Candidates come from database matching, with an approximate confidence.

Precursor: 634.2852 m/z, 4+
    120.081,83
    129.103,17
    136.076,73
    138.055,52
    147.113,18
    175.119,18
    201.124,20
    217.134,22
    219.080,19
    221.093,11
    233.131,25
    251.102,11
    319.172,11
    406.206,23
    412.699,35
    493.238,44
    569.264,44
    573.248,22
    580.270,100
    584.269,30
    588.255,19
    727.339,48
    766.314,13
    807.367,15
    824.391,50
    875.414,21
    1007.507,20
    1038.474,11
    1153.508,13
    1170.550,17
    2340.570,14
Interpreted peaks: 175.12 = y1+; 319.17 = y3+; 406.21 = y4+; 493.24 = y5+; 580.27 = y6+; 727.34 = y7+; 824.39 = y8+; 412.70 = y8++; 219.08 = b2+; 807.37 = y8-NH3+; 766.31 = b7-H2O+; 120.08 = F immonium
Potential peptides:
- AM[Oxidation]TDTFTLQAHDQFSPFSSSSGR (confidence 0.90)
Mods: oxidation on M2
Chemical formula: C108H160N30O39S
Theoretical neutral mass: 2533.1180 Da
Error: -2.5 ppm
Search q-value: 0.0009
Organism: Homo sapiens
Observed mass: 2533.112 Da

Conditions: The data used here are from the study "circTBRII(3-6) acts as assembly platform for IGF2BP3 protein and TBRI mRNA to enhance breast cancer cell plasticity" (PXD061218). The sample was sourced from Homo sapiens. The sample: strain: MDA-MB-231; material: cell lysate; extract: RNA pull-down with biotinylated antisense probe, on-bead tryptic digest. The protein sample was treated with trypsin for digestion. These are HCD spectra acquired on Orbitrap Exploris 480.